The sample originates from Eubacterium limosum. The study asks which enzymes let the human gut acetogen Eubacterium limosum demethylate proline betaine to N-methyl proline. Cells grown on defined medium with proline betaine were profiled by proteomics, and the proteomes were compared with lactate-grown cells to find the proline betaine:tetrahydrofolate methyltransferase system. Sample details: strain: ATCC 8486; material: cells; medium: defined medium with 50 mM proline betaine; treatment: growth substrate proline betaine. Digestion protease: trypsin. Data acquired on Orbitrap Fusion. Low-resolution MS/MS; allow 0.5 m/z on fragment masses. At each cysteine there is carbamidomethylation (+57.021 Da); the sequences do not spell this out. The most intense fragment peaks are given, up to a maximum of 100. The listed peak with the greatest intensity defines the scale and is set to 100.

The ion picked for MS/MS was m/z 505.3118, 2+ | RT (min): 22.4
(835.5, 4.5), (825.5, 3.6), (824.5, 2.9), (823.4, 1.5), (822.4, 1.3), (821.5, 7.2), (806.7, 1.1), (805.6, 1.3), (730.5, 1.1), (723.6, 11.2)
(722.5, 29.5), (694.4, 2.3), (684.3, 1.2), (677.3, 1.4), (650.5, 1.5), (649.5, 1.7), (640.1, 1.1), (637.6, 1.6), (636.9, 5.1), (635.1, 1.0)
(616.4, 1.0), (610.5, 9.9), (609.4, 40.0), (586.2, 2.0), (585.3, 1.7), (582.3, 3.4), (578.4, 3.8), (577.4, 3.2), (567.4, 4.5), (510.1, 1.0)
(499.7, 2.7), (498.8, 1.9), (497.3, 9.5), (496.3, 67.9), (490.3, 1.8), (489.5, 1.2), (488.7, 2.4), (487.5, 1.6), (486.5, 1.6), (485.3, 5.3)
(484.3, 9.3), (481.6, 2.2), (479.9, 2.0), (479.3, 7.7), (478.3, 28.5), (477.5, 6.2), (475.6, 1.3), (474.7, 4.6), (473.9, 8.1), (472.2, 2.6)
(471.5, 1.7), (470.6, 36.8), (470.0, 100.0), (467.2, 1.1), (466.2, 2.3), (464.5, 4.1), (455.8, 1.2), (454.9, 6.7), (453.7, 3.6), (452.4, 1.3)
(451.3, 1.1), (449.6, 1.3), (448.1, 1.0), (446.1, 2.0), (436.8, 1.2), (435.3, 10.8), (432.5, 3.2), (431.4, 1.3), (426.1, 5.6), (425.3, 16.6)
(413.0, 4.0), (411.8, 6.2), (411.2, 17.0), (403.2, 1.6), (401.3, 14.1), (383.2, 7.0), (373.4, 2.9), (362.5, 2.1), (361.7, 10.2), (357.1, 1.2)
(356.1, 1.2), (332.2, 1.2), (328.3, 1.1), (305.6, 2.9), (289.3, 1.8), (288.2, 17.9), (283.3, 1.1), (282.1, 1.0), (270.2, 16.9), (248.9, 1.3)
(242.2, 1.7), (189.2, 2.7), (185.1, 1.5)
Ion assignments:
| m/z | ion |
|---|---|
| 425.3 | y_3 |
| 609.4 | y_5 |
| 722.5 | y_6 |
| 821.5 | y_7 |
| 411.2 | y_7²⁺ |
| 454.9 | y_8²⁺ |
| 189.2 | b_2 |
| 401.3 | b_4 |
| 835.5 | b_8 |
| 383.2 | b_4-H2O |
| 567.4 | b_6-H2O |
| 694.4 | a_7 |
| 270.2 | b_3-H2O or y_2-H2O |
| 288.2 | b_3 or y_2 |
| 361.7 | y_6²⁺ or b_7²⁺ |
| 426.1 | y_3 isotope |
| 610.5 | y_5 isotope |
| 723.6 | y_6 isotope |
| 822.4 | y_7 isotope |
Best match: TSVLIAHIR
Conf.: almost certain, 99%
Modifications: none
Share of listed intensity explained: 35%
Bond coverage: 6 of 8
Precursor neutral mass: 1008.609 Da
Order not fixed by the main ion series: I5-A6, H7-I8